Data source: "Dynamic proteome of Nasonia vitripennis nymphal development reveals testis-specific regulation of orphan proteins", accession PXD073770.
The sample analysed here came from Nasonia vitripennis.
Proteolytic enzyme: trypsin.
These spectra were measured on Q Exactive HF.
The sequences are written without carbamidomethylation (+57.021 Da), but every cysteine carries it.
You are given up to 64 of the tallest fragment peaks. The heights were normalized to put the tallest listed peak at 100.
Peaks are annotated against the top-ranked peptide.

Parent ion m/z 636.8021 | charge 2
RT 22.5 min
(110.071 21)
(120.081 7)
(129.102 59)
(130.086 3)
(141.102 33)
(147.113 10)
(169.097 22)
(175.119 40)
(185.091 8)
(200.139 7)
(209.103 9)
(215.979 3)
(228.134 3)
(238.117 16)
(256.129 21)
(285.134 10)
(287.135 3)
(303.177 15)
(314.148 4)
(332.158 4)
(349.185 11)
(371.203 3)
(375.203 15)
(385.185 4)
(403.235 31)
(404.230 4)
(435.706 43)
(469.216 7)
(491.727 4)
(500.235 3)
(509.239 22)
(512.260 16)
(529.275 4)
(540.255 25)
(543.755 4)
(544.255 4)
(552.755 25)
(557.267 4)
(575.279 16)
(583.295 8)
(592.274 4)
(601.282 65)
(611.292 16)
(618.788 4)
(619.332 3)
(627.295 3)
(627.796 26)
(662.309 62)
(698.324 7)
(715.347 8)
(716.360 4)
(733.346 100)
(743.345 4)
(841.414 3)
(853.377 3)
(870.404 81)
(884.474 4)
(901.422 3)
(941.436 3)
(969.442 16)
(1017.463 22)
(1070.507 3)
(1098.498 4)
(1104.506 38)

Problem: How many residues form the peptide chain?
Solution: It contains 12 residues.

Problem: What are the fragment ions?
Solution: 175.12 (y1) | 575.28 (y5) | 662.31 (y6) | 733.35 (y7) | 870.40 (y8) | 435.71 (y8^2) | 509.24 (y9^2) | 1104.51 (y10) | 552.76 (y10^2) | 601.28 (y11^2) | 169.10 (b2) | 256.13 (b3) | 540.26 (b5) | 611.29 (b6) | 698.32 (b7) | 969.44 (b10) | 287.14 (y2-NH3) | 557.27 (y5-H2O) | 853.38 (y8-NH3) | 500.24 (y9-H2O^2) | 543.76 (y10-H2O^2) | 592.27 (y11-H2O^2) | 238.12 (b3-H2O) | 385.19 (b4-H2O) | 141.10 (a2) | 228.13 (a3) | 512.26 (a5) | 583.30 (a6) | 627.80 (prec-H2O^2) | 185.09 (int. PS) | 209.10 (int. HA) | 285.13 (int. FH) | 314.15 (int. PSF-H2O) | 332.16 (int. PSF) | 469.22 (int. PSFH) | 110.07 (imm H) | 120.08 (imm F) | 544.26 (y10-H2O^2 13C)

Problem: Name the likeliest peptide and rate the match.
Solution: APSFHASGDVER
Assignment confidence: 99%
Alternatives: nothing close

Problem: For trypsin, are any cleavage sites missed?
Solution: Count: 0.

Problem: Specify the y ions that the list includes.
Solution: y1, y5, y6, y7, y8, y9, y10 and y11.